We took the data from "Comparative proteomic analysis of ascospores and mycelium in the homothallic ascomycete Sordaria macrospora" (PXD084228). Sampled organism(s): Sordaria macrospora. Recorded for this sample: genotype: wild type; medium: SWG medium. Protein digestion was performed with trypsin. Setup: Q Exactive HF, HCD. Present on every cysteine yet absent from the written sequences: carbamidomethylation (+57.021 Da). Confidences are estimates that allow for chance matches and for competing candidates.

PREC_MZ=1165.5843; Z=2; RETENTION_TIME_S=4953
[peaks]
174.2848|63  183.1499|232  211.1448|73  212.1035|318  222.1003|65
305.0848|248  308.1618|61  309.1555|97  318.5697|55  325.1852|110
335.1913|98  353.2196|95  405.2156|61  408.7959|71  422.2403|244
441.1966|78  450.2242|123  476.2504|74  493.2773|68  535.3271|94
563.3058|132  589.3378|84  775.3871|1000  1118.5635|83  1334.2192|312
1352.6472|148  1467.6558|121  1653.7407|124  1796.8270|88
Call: LPNPIAAWDSFTEIPDLDTSK - 99%
PTMs: none | Calculated mass: 2329.1478 Da | Bonds covered: 12 of 20 | From protein: Presequence protease, mitochondrial (SMACR_03974, A0A8S9A2H5) | Residues: 758-778 | Species: Sordaria macrospora
Assigned peaks:
183.15	a2
211.14	b2
212.10	int PN
308.16	b3-NH3
309.16	int PNP
325.19	b3
335.19	y3
353.22	int PIAA
405.22	b4-NH3
422.24	b4
441.20	int PDLD
450.22	y4
493.28	int PNPIA
535.33	b5
563.31	y5
589.34	b6-NH3
775.39	y7
1118.56	y10
1352.65	y12
1467.66	y13
1653.74	y14